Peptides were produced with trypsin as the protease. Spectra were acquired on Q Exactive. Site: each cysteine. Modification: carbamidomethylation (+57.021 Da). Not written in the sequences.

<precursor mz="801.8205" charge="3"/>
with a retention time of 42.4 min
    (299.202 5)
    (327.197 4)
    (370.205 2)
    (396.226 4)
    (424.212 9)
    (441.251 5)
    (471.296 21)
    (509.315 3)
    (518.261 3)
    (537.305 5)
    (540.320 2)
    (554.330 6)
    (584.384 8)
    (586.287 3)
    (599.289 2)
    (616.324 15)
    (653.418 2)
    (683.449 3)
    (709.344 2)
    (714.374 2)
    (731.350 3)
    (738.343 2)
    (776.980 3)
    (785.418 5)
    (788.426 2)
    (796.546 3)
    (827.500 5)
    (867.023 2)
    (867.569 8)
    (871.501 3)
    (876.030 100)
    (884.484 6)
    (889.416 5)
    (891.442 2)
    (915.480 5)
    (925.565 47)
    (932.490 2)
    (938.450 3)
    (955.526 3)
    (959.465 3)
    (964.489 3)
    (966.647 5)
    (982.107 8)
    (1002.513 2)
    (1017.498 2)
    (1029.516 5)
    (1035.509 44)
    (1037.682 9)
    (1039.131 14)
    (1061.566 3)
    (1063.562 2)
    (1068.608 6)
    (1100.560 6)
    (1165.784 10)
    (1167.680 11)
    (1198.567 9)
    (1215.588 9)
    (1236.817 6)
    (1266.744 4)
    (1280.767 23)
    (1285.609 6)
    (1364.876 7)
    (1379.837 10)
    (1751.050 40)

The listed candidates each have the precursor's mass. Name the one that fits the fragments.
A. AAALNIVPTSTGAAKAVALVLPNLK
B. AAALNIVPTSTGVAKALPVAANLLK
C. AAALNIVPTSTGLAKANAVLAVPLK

Answer: A
Number of matched b and y ions: 19 for A, 11 for B and 11 for C.

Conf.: very high, 99%
Peak labels:
| m/z | ion |
|---|---|
| 471.30 | y4 |
| 584.38 | y5 |
| 683.45 | y6 |
| 796.55 | y7 |
| 867.57 | y8 |
| 966.65 | y9 |
| 1037.68 | y10 |
| 1165.78 | y11 |
| 1236.82 | y12 |
| 1364.88 | y14 |
| 776.98 | y16(2+) |
| 827.50 | y17(2+) |
| 1751.05 | y18 |
| 876.03 | y18(2+) |
| 925.57 | y19(2+) |
| 982.11 | y20(2+) |
| 1039.13 | y21(2+) |
| 327.20 | b4 |
| 441.25 | b5 |
| 554.33 | b6 |
| 867.02 | y18-H2O(2+) |
| 537.31 | b6-NH3 |